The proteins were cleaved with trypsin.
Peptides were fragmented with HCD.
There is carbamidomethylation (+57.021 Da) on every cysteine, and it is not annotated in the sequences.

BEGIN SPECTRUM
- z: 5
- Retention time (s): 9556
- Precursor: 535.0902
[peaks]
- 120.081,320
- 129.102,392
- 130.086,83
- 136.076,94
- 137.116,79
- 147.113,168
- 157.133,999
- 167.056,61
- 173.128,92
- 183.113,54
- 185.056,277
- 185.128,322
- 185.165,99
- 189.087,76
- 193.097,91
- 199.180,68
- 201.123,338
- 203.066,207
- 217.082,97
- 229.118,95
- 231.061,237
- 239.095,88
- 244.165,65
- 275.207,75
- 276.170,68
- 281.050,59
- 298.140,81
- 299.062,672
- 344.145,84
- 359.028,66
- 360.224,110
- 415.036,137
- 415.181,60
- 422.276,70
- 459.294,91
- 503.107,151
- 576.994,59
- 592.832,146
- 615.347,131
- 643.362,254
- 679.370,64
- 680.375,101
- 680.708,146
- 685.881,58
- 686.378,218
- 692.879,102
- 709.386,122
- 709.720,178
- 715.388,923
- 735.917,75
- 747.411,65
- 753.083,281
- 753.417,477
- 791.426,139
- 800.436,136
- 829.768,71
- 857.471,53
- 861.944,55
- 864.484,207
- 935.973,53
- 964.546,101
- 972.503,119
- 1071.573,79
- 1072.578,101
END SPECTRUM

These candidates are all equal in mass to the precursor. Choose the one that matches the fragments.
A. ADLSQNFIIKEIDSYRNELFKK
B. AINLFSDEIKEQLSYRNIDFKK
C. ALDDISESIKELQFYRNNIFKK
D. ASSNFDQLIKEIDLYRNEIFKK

Answer: C (ALDDISESIKELQFYRNNIFKK). The number of matched b and y ions is 5 for A, 5 for B, 18 for C and 3 for D.

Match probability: 99%
Assigned peaks:
| m/z | ion |
|---|---|
| 147.11 | y1 |
| 275.21 | y2 |
| 422.28 | y3 |
| 615.35 | y9++ |
| 679.37 | y10++ |
| 735.92 | y11++ |
| 800.44 | y12++ |
| 864.48 | y13++ |
| 964.55 | y15++ |
| 643.36 | y15+++ |
| 686.38 | y16+++ |
| 1072.58 | y17++ |
| 715.39 | y17+++ |
| 753.08 | y18+++ |
| 791.43 | y19+++ |
| 829.77 | y20+++ |
| 185.13 | b2 |
| 415.18 | b4 |
| 129.10 | y1-H2O |
| 130.09 | y1-NH3 |
| 157.13 | a2 |
| 173.13 | internal IS-CO |
| 183.11 | internal IS-H2O |
| 189.09 | internal SE-CO |
| 201.12 | internal IS |
| 203.07 | internal DD-CO |
| 217.08 | internal SE |
| 229.12 | internal LD |
| 231.06 | internal DD |
| 276.17 | internal FK |
| 344.15 | internal LDD |
| 120.08 | Imm-F |
| 136.08 | Imm-Y |
| 753.42 | y18+++ 13C |